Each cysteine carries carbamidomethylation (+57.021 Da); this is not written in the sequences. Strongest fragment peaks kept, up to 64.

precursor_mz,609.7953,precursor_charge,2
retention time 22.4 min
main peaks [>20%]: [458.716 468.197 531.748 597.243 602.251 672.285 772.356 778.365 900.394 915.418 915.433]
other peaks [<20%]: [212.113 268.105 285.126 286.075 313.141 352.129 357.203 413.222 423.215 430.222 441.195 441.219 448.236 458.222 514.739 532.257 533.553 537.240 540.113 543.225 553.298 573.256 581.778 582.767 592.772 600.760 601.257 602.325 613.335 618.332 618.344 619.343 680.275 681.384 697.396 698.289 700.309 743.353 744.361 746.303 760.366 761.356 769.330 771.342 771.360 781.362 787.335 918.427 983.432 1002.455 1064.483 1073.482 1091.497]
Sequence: GVFHCAVETAK - 99%
Molecular formula: C53H83N15O16S
Intensity explained: 42%
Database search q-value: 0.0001
Observed mass: 1217.576 Da
Specificity: one end was not made by the enzyme
Labelled peaks: 423.215: b4-H2O, 430.222: y4-H2O, 441.219: b4, 448.236: y4, 458.222: y8(2+), 468.197: int(HCAV), 531.748: y9(2+), 573.256: a5, 601.257: b5, 618.344: y6, 672.285: b6, 760.366: y7-H2O, 761.356: y7-NH3, 771.360: b7, 778.365: y7, 900.394: b8, 915.433: y8, 983.432: b9-H2O

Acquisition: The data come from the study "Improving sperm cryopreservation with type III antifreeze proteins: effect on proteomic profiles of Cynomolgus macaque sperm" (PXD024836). Experimental condition: organism: Macaca fascicularis; material: sperm. Enzymatic digestion was performed using trypsin. Data acquired on timsTOF Pro.